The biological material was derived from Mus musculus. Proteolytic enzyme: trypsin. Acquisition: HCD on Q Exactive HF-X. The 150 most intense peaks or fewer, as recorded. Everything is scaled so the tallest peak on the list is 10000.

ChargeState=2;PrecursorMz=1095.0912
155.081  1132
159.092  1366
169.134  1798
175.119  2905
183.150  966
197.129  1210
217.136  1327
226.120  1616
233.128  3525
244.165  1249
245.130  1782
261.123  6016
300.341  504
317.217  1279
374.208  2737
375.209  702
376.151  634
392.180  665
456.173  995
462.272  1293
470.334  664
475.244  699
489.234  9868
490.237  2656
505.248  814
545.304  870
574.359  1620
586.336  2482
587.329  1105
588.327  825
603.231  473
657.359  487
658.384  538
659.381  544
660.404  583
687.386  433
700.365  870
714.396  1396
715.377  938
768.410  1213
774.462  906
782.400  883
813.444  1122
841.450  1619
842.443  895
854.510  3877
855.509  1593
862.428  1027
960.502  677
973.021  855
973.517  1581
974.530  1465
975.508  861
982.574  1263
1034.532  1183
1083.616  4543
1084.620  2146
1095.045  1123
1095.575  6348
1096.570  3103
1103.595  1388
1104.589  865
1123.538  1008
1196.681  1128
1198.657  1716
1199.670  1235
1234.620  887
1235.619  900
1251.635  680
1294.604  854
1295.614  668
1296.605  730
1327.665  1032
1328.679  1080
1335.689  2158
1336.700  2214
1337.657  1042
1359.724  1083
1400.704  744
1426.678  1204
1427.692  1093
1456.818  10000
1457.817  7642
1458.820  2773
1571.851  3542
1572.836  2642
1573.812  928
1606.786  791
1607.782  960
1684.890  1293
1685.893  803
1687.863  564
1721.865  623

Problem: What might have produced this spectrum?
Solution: LMPYLDPYITQPVIQIER
Match probability: 99%
Alternative assignments: none

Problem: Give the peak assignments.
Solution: y1 175.119 | y4 545.304 | y5 658.384 | y7 854.510 | y8 982.574 | y9 1083.616 | y10 1196.681 | y12 1456.818 | y13 1571.851 | y16++ 973.021 | b2 245.130 | b4 505.248 | b11 1335.689 | a2 217.136 | int PYL 374.208 | int DPY 376.151 | int YLD 392.180 | int PYLD 489.234 | int PYITQP 700.365 | int PYL 13C 375.209 | int PYLD 13C 490.237 | y7 13C 855.509 | y16++ 13C 973.517 | y9 13C 1084.620 | b11 13C 1336.700 | y12 13C 1457.817 | y12 13C2 1458.820

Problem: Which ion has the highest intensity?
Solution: The ion at m/z 1456.818 is y12, corresponding to the last 12 residues (PYITQPVIQIER), charge 1+.

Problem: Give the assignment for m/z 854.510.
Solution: The ion y7 accounts for m/z 854.510: the last 7 residues (PVIQIER), charge 1+.

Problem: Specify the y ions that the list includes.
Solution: y1, y4, y5, y7, y8, y9, y10, y12, y13 and y16.